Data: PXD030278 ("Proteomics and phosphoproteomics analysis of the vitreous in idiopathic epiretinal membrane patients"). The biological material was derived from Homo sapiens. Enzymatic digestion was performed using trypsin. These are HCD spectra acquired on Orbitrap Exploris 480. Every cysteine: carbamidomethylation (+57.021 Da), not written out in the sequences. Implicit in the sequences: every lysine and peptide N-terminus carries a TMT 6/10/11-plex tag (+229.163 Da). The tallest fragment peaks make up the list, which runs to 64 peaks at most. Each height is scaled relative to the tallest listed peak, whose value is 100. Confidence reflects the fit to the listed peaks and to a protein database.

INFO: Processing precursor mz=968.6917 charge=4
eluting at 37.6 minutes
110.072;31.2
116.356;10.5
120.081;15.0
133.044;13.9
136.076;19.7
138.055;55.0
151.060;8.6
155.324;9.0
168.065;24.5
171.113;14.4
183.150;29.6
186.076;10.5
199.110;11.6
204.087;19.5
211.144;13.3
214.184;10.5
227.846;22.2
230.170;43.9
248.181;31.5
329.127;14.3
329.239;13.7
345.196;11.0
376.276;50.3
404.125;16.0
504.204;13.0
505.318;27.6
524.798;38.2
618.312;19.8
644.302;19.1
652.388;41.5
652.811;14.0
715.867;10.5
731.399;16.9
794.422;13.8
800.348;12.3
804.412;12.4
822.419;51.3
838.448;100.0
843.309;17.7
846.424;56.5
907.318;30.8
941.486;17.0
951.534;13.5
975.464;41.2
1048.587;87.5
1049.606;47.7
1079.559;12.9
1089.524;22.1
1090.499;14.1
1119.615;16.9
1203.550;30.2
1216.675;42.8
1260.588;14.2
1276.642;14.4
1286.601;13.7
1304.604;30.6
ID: VCELDENNTPM(ox)CVCQDPTSCPAPIGEFEK
Probability: 99%
Modified residues: oxidation on M11
Chemical formula: C155[13C]8H257N39[15N]2O57S5
Calculated monoisotopic mass: 3870.7285 Da
Matched intensity: 61%
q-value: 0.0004
Source protein: SPARC (SPARC, P09486)
Precursor neutral mass: 3870.738 Da
Ion assignments: {"immonium F": 120.081, "immonium C(cam)": 133.044, "int. IG": 171.113, "int. PI-CO": 183.150, "int. TP": 199.110, "int. PI": 211.144, "whole tag": 230.170, "int. CPA": 329.127, "b1": 329.239, "y1": 376.276, "int. CQD": 404.125, "y2": 505.318, "y7^2": 524.798, "b3": 618.312, "y3": 652.388, "b4": 731.399, "y13-H2O^2": 822.419, "y5": 838.448, "b5": 846.424, "y6": 951.534, "b6": 975.464, "y7": 1048.587, "y8": 1119.615, "b8": 1203.550, "y9": 1216.675, "b9-H2O": 1286.601, "b9": 1304.604}